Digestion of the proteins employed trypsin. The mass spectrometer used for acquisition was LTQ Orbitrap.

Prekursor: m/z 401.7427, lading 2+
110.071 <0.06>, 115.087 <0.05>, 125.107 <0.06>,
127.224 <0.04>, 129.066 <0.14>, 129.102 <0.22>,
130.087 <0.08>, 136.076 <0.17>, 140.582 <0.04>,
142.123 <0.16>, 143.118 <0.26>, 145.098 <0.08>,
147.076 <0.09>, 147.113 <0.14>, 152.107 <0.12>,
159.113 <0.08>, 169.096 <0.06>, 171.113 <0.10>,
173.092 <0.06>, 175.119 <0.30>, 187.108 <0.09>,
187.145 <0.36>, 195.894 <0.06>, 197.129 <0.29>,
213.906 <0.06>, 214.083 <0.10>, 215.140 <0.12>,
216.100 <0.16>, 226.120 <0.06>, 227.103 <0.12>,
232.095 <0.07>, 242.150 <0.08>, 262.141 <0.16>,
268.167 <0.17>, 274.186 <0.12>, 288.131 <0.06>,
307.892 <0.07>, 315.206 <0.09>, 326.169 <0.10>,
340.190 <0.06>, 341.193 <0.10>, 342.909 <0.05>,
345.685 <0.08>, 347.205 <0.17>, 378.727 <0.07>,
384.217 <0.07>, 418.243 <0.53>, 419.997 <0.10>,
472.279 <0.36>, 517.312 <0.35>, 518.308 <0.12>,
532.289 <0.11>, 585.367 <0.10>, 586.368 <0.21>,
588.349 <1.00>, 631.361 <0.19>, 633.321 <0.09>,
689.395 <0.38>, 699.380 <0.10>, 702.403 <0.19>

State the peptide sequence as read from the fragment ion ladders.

Neutral mass 801.471 Da (precursor m/z 401.7427, 2+).

Beginning at water plus a proton (19.018), read the y ions from the C-terminus:
y1 175.119: +156.101 = R
y3 347.205: +172.086 = a gap that fits A + T (order open)
y4 418.243: +71.038 = A
y5 517.312: +99.069 = V
y6 588.349: +71.037 = A
y7 689.395: +101.046 = T
Intact peptide (MH+) less the final y ion: 113.08 = L/I

That gives LTAVA(172.086 Da)R; these steps do not settle the rest. Each L may be isoleucine.

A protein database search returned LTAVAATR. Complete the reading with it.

172.086: AT, 172.085 by calculation
Whole peptide: calculated 801.471 Da, measured 801.471.

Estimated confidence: near certain, 99%
Peaks accounted for: y1 +R (175.119); y3 +AT (347.205); y4 +A (418.243); y5 +V (517.312); y6 +A (588.349); y7 +T (689.395); b2 +LT (215.140); b2-H2O (197.129); b3-H2O (268.167); a2 (187.145); int AV-CO (143.118); int TA-CO (145.098); int AV (171.113); int TA (173.092); int AVA (242.150)